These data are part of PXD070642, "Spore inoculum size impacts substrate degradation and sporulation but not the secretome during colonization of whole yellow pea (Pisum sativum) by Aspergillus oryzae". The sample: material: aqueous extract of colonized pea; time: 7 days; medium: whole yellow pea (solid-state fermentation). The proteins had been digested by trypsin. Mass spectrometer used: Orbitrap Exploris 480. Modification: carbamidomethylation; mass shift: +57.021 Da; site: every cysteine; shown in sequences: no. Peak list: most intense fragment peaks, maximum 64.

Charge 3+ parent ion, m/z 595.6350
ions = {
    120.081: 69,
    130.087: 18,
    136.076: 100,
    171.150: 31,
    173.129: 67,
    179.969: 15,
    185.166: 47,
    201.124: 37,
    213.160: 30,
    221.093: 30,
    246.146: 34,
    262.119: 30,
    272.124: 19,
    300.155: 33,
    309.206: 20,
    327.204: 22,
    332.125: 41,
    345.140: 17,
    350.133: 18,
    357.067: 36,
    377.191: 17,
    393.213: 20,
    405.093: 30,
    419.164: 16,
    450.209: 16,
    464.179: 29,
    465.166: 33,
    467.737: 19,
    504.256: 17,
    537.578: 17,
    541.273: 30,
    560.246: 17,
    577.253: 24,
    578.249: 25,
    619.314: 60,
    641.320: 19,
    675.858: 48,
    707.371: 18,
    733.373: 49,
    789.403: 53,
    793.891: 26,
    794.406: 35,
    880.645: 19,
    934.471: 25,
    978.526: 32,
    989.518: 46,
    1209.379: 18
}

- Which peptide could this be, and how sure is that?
  1) YGVDLGVFGHVHNSQR 99%

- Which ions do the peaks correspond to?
  120.081  imm(F)
136.076  imm(Y)
221.093  b2+
272.124  int(GVD)
467.737  y8++
504.256  y4+
541.273  y9++
619.314  y11++
641.320  y5+
675.858  y12++
733.373  y13++
934.471  y8+